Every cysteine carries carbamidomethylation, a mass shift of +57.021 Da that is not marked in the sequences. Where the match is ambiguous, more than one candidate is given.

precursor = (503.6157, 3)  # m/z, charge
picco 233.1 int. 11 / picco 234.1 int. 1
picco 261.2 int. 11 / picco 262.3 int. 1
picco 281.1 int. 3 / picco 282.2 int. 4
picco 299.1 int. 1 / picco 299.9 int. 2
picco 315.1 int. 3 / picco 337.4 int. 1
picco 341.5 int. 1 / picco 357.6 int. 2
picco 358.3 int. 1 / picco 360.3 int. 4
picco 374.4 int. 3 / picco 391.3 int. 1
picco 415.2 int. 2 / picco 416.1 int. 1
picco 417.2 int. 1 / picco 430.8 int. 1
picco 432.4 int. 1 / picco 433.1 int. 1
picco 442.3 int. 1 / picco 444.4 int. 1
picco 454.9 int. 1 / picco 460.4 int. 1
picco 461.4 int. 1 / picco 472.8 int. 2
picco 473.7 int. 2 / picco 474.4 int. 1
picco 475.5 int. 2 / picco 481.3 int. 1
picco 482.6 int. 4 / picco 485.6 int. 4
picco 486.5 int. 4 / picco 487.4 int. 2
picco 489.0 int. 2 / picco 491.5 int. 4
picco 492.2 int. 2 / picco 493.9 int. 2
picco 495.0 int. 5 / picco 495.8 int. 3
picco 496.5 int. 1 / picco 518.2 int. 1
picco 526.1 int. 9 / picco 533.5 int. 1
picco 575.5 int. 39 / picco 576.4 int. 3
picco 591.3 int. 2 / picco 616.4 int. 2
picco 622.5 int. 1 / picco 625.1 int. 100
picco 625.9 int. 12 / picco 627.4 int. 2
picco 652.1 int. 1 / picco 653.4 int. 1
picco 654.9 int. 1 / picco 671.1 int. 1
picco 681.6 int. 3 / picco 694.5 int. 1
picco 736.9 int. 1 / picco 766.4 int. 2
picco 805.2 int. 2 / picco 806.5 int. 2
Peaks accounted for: a(2)+ 233.1; b(2)+ 261.2; b(3)+ 360.3; y(6)++ 374.4; y(9)++ 526.1; y(10)++ 575.5; y(11)++ 625.1; y(12)++ 681.6
Call: FLVVSSETKTELR
Posterior probability: 99%
Theoretical neutral mass: 1507.8246 Da
Share of listed intensity explained: 61%
Bonds covered: 5 of 12
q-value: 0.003
Order not shown by the fragments: S5-E7, T8-R13

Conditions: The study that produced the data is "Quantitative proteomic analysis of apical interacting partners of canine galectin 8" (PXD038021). Species of origin: Canis lupus familiaris. Experimental condition: treatment: GST-galectin 8 pull-down; extract: apical biotinylation and two-step affinity purification. Proteolysis: trypsin. Setup: LTQ Orbitrap Elite, CID. Fragments were measured at unit resolution, so match them within 0.5 m/z.